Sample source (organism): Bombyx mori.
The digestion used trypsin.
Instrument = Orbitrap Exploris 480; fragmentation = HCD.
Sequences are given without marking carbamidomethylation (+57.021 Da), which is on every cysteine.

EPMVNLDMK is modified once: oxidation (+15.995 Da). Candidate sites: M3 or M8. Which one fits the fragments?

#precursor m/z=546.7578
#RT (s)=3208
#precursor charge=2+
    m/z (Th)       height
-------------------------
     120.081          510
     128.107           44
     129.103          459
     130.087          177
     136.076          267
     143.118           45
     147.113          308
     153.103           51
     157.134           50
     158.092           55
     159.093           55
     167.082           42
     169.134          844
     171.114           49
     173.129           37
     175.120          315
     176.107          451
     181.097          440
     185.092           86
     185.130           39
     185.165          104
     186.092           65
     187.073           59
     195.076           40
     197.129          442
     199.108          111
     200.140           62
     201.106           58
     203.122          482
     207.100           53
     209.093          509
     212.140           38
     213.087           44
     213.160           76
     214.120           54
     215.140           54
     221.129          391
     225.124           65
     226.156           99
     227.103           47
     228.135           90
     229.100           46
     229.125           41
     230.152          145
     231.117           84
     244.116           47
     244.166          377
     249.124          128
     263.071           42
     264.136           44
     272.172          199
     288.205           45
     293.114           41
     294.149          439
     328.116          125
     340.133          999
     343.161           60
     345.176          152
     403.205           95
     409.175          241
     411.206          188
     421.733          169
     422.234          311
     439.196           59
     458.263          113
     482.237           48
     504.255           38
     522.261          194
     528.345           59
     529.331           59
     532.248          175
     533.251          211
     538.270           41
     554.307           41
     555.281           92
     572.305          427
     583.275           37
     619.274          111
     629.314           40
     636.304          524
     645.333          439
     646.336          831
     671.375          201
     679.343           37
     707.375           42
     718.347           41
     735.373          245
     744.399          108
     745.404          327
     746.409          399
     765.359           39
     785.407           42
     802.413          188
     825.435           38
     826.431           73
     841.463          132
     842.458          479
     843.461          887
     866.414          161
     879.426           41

Supporting ion data: y(2) at 294.149, y(5) at 636.304 and y(6) at 735.373. Fit: M8, not M3. The modified residue is M8: EPMVNLDM[+15.9949]K.

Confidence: 99%
What each peak is:
129.103 y(1)-H2O
130.087 y(1)-NH3
147.113 y(1)
199.108 a(2)
209.093 b(2)-H2O
227.103 b(2)
230.152 y(2)-CH4SO
294.149 y(2)
340.133 b(3)-H2O
343.161 internal NLD
345.176 y(3)-CH4SO
409.175 y(3)
458.263 y(4)-CH4SO
482.237 y(8)++
504.255 y(4)-H2O
522.261 y(4)
572.305 y(5)-CH4SO
619.274 y(5)-NH3
636.304 y(5)
671.375 y(6)-CH4SO
718.347 y(6)-NH3
735.373 y(6)
802.413 y(7)-CH4SO
866.414 y(7)
Apparently also in the isolation window: FTPVLENNR, charge 2, m/z 545.29; its peaks: y(1) 175.120, b(2) 249.124, y(3) 403.205, y(4) 532.248, y(5) 645.333, y(6) 744.399